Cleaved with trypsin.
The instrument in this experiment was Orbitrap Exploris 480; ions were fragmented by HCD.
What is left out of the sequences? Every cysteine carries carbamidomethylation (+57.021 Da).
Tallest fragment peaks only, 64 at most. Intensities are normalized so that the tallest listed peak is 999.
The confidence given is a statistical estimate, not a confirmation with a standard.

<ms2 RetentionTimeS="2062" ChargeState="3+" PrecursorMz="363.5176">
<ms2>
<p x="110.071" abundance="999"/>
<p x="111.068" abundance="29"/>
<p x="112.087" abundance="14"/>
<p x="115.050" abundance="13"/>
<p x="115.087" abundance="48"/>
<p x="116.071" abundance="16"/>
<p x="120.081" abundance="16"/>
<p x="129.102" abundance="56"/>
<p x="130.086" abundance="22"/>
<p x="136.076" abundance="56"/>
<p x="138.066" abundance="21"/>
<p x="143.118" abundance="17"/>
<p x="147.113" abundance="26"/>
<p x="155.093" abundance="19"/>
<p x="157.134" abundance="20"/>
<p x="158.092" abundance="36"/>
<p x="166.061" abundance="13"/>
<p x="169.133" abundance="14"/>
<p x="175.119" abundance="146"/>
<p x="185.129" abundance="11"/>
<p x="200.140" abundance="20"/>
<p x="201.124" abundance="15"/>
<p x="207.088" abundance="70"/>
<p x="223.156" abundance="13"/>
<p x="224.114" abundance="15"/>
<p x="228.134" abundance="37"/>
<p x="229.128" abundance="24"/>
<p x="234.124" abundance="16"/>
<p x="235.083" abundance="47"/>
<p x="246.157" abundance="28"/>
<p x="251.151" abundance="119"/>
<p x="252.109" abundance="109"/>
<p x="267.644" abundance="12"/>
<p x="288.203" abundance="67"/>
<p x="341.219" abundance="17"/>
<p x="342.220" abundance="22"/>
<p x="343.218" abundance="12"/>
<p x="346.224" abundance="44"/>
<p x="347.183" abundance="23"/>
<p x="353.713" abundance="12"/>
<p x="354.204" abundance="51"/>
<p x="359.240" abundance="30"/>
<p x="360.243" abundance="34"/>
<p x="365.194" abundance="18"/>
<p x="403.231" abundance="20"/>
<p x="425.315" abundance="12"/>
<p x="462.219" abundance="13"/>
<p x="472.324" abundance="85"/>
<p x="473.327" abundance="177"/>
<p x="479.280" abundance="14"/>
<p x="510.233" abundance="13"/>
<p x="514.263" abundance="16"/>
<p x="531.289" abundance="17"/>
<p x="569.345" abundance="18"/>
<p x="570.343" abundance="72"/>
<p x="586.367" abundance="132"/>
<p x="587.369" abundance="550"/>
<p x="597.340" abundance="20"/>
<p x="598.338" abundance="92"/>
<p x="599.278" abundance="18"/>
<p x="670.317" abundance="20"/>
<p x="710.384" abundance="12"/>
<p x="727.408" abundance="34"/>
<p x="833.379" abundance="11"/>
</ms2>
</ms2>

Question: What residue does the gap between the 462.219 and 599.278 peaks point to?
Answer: The gap amounts to 137.059; the matching residue is histidine (H) at residue mass 137.059.

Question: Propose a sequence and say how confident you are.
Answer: AALYAHEEGK (confidence 98%)

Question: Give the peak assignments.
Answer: 110.071 [immonium H] | 129.102 [y1-H2O] | 136.076 [immonium Y] | 115.087 [a2] | 147.113 [y1] | 130.086 [y1-NH3] | 670.317 [y6] | 599.278 [y5] | 462.219 [y4] | 833.379 [y7]